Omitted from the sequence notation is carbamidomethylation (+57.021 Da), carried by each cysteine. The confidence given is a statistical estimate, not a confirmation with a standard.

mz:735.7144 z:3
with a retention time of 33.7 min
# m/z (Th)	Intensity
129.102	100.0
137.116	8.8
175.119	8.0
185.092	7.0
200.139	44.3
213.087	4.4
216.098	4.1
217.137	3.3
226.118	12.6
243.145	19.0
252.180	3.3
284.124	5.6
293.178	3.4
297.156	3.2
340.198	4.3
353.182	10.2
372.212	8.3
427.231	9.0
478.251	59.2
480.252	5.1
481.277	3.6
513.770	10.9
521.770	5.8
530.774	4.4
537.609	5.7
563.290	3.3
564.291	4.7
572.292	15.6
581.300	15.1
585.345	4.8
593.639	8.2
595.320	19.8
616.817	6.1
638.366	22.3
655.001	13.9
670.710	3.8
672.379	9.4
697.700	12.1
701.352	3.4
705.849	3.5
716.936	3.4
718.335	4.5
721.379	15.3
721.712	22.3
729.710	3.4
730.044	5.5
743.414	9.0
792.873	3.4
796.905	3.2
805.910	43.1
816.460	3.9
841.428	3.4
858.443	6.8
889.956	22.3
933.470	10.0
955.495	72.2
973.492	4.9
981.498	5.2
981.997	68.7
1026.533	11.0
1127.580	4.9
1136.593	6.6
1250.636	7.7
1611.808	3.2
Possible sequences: {"[+43.0058]-AKPSPAPPSTTTAPDASGPQKR": "confident"}
Mods: carbamylation on the N-terminus
Elemental formula: C93H153N29O33
Bonds covered: 14 of 21
Organism: Homo sapiens
Precursor neutral mass: 2204.121 Da
Residues the ladder does not order: P7-T11, G18-K21
Annotated peaks: 175.119 y1; 585.345 y5; 293.178 y5^2; 672.379 y6; 743.414 y7; 372.212 y7^2; 858.443 y8; 955.495 y9; 478.251 y9^2; 1026.533 y10; 513.770 y10^2; 1127.580 y11; 564.291 y11^2; 805.910 y16^2; 841.428 y17^2; 889.956 y18^2; 933.470 y19^2; 981.997 y20^2; 655.001 y20^3; 697.700 y21^3; 243.145 b2; 340.198 b3; 427.231 b4; 595.320 b6; 1250.636 b13; 796.905 y16-18^2; 973.492 y20-17^2; 226.118 b2-17; 480.252 b10-18^2; 530.774 b11-18^2; 581.300 b12-18^2; 616.817 b13-18^2; 729.710 precursor-18^3; 730.044 precursor-17^3; 185.092 int. PS; 213.087 int. PD; 216.098 int. ASG; 284.124 int. APD; 353.182 int. PSPA

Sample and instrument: The sample was obtained from Homo sapiens. Experimental condition: material: cells; strain: 143B.TK- and its rho0 derivative (mixed); method: SILAC labelling, Q Exactive; silac mix: rho0 cells versus parental 143B.TK- cells. Proteins were proteolysed with trypsin. These are HCD spectra.